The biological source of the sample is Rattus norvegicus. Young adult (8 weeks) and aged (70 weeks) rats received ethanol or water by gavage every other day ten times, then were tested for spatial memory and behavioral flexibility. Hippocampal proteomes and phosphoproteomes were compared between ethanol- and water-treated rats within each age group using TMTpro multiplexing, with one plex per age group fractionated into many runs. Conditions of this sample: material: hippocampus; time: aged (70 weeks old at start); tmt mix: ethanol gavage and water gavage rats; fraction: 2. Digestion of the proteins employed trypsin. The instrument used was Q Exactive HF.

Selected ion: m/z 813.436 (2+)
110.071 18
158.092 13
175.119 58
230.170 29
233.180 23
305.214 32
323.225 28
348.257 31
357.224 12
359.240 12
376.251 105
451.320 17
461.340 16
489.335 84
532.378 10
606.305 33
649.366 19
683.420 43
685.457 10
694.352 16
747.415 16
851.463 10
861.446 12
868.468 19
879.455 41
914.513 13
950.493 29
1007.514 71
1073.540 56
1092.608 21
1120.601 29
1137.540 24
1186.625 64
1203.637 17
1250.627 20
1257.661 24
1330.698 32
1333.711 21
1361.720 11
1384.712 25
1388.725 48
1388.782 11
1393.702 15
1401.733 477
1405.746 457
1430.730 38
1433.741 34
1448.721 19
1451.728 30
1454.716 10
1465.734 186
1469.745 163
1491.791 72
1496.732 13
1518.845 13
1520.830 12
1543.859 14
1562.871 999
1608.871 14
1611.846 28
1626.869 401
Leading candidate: [+304.2071]-AIC[+57.0215]TEAGLM[+15.9949]ALR, 0.99
Molecular formula: C62[13C]7H121N17[15N]2O21S2; Intensity explained: 20%; Backbone bonds with an ion: 9 of 11; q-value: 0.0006; Protein: 26S proteasome regulatory subunit 4 (Psmc1, P62193); Taxon: Rattus norvegicus; Observed mass: 1624.857 Da; Residues whose order the peaks leave open: T4-E5, A10-L11
Fragment annotation: b1 = 376.251 | b2 = 489.335 | b7 = 1007.514 | y11-CH4SO = 1186.625 | y1 = 175.119 | y10-CH4SO = 1073.540 | y7-CH4SO = 683.420 | b5 = 879.455 | b11-H2O = 1433.741 | tag ion = 305.214 | a1 = 348.257 | b8 = 1120.601 | b6 = 950.493 | y10 = 1137.540 | a8 = 1092.608 | y11 = 1250.627 | b3 = 649.366 | b9-CH4SO = 1203.637 | a2 = 461.340 | y7 = 747.415 | y1-NH3 = 158.092 | b5-H2O = 861.446 | y3 = 359.240 | a5 = 851.463